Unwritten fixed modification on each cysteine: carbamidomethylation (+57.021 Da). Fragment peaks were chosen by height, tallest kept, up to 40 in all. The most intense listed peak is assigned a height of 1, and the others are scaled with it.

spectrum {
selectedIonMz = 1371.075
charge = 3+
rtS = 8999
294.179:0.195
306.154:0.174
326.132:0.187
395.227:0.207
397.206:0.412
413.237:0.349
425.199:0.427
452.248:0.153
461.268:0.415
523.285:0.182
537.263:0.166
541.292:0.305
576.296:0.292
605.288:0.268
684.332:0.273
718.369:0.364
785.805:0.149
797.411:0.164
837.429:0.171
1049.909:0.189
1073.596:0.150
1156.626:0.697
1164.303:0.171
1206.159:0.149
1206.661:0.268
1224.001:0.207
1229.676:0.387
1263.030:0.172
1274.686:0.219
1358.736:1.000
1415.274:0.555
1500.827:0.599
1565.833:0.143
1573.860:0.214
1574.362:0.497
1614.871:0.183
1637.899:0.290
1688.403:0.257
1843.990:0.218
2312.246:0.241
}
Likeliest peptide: [Gln->pyro-Glu]-QVDVPTLTGAFGILPAHVPTLQVLRPGVVTVFNDDGSAVK (prob. 0.90)
Backbone bonds with an ion: 12 of 39
Measured neutral mass: 4110.203 Da
Marked peaks: 461.268 (y5), 576.296 (y6), 2312.246 (y22), 1156.626 (y22^2), 1206.159 (y23^2), 1274.686 (y24^2), 1358.736 (y26^2), 1415.274 (y27^2), 1573.860 (y30^2), 1637.899 (y32^2), 1688.403 (y33^2), 1843.990 (y36^2), 326.132 (b3), 425.199 (b4), 837.429 (b8), 605.288 (b6-H2O), 718.369 (b7-H2O), 397.206 (a4), 306.154 (int(PAH)), 413.237 (int(PTLT)), 541.292 (int(PTLTGA)), 1206.661 (y23^2 isotope), 1574.362 (y30^2 isotope)

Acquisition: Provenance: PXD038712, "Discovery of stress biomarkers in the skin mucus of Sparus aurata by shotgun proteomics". Sample origin: Sparus aurata. Recorded for this sample: material: skin mucus; treatment: hypoxia. enzyme=trypsin. These spectra were measured on Q Exactive.